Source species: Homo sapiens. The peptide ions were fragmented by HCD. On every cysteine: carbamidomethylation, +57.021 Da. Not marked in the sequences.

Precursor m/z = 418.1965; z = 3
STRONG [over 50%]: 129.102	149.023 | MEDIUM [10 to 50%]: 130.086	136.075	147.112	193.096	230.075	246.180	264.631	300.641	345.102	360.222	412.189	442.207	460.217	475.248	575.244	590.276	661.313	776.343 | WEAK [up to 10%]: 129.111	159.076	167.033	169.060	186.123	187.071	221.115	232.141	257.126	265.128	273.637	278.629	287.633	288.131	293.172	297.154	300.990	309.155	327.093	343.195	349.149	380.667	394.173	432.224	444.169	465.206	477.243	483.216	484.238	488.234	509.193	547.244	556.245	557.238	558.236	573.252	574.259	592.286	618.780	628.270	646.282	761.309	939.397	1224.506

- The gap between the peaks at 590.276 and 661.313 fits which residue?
  The match is alanine (A): gap 71.037, residue mass 71.037.

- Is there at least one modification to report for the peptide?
  No reportable modification.

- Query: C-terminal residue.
  Lysine, written K.

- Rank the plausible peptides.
  1) QGKYDADDNVK (prob. 0.99)

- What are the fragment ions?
  129.102 -> y1-H2O, 130.086 -> y1-NH3, 136.075 -> immonium Y, 147.112 -> y1, 159.076 -> DA-CO internal, 169.060 -> b2-NH3, 186.123 -> GK internal, 187.071 -> DA internal, 230.075 -> DN internal, 246.180 -> y2, 287.633 -> b5-H2O 2+, 297.154 -> b3-NH3, 343.195 -> y3-NH3, 345.102 -> DDN internal, 360.222 -> y3, 380.667 -> b7-H2O 2+, 412.189 -> p-H2O 3+, 444.169 -> DDNV internal, 460.217 -> b4-NH3, 475.248 -> y4, 477.243 -> b4, 573.252 -> y5-NH3, 574.259 -> b5-H2O, 575.244 -> b5-NH3, 590.276 -> y5, 646.282 -> b6-NH3, 661.313 -> y6, 761.309 -> b7-NH3, 776.343 -> y7, 939.397 -> y8

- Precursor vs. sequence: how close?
  Error -4.4 ppm vs. calculated m/z 418.1983.

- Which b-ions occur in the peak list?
  b4.

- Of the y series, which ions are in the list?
  y1, y2, y3, y4, y5, y6, y7 and y8.

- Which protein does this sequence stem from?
  Rab-like protein 2A (RABL2A, Q9UBK7), residues 13 to 23 (not unique: other genes encoding it, 1).